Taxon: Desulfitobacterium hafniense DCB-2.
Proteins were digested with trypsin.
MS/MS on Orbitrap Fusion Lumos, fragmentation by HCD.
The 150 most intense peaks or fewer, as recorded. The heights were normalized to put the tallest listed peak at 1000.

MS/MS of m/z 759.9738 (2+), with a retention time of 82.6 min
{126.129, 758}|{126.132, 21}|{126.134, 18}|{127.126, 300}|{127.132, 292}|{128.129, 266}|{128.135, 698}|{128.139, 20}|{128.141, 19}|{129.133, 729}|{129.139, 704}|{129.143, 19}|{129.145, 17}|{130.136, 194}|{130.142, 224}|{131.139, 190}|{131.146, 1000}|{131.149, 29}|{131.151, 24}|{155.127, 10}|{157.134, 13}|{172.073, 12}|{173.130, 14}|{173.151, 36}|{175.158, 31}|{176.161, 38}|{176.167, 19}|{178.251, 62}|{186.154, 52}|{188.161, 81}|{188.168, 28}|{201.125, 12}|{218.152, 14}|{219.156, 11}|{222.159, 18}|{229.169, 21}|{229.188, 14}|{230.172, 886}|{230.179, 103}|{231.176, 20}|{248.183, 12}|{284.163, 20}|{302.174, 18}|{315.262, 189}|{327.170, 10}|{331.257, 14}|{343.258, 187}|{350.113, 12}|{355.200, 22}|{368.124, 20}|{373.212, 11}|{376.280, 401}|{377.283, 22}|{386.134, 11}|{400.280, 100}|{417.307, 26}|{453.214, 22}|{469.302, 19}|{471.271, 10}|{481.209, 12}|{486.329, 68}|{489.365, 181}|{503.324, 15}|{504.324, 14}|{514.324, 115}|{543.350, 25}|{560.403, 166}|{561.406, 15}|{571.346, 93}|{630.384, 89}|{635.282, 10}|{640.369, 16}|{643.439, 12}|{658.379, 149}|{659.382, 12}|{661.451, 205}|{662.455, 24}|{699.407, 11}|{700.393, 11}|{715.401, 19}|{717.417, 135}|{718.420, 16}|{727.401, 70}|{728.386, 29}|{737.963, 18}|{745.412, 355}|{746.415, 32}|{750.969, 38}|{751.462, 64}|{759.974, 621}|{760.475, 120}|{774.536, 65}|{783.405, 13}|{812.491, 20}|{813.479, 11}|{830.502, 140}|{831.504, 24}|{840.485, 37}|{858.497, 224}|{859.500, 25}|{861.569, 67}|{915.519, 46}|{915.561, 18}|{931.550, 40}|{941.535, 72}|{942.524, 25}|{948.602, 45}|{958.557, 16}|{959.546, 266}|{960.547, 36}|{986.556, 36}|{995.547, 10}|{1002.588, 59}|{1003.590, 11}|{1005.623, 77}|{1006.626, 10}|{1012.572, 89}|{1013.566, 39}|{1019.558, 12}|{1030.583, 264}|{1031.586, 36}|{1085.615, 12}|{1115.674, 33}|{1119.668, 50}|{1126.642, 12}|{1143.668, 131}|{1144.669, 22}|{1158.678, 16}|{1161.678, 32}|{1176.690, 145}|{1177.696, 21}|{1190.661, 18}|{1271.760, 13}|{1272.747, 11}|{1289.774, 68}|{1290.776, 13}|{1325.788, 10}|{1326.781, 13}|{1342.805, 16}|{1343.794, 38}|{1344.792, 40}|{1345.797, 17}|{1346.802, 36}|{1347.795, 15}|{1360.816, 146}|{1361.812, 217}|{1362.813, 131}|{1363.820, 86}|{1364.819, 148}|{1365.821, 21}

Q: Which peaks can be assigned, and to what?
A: 131.146 (reporter), 230.172 (tag ion), 126.129 (reporter), 129.133 (reporter), 129.139 (reporter), 128.135 (reporter), 759.974 (parent²⁺), 376.280 (y1), 745.412 (b6), 127.126 (reporter), 127.132 (reporter), 128.129 (reporter), 959.546 (b8), 1030.583 (b9), 130.142 (reporter), 858.497 (b7), 661.451 (y4), 130.136 (reporter), 131.139 (reporter), 315.262 (a1), 343.258 (b1), 489.365 (y2), 560.403 (y3), 658.379 (b5), 1176.690 (y10), 830.502 (a7), 717.417 (a6), 1143.668 (b10), 760.475 (parent²⁺ 13C), 514.324 (b3), 400.280 (b2), 571.346 (b4), 1012.572 (b9-H2O), 630.384 (a5), 1005.623 (y8), 941.535 (b8-H2O), 727.401 (b6-H2O), 486.329 (a3), 861.569 (y6), 774.536 (y5), 751.462 (parent-NH3²⁺), 1002.588 (a9), 1119.668 (y9), 948.602 (y7), 931.550 (a8), 750.969 (parent-H2O²⁺), 840.485 (b7-H2O), 1031.586 (b9 13C), 960.547 (b8 13C), 1115.674 (a10), 746.415 (b6 13C), 728.386 (b6-NH3), 131.149 (reporter), 942.524 (b8-NH3), 859.500 (b7 13C), 543.350 (a4), 131.151 (reporter), 831.504 (a7 13C), 662.455 (y4 13C), 1144.669 (b10 13C), 377.283 (y1 13C), 1177.696 (y10 13C), 126.132 (reporter), 231.176 (tag ion 13C), 284.163 (SIT-H2O internal), 128.139 (reporter), 129.143 (reporter), 128.141 (reporter), 302.174 (SIT internal), 126.134 (reporter), 129.145 (reporter), 640.369 (b5-H2O), 718.420 (a6 13C), 1158.678 (y10-H2O), 561.406 (y3 13C), 173.130 (SI-CO internal), 172.073 (GN internal), 643.439 (y4-H2O), 659.382 (b5 13C), 1126.642 (b10-NH3), 201.125 (SI internal), 373.212 (SITA internal), 1003.590 (a9 13C), 1006.626 (y8 13C)

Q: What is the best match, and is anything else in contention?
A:
- [TMT6plex]-LGNGSSITAIK[TMT6plex] (almost certain)

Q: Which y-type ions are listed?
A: y1, y2, y3, y4, y5, y6, y7, y8, y9 and y10.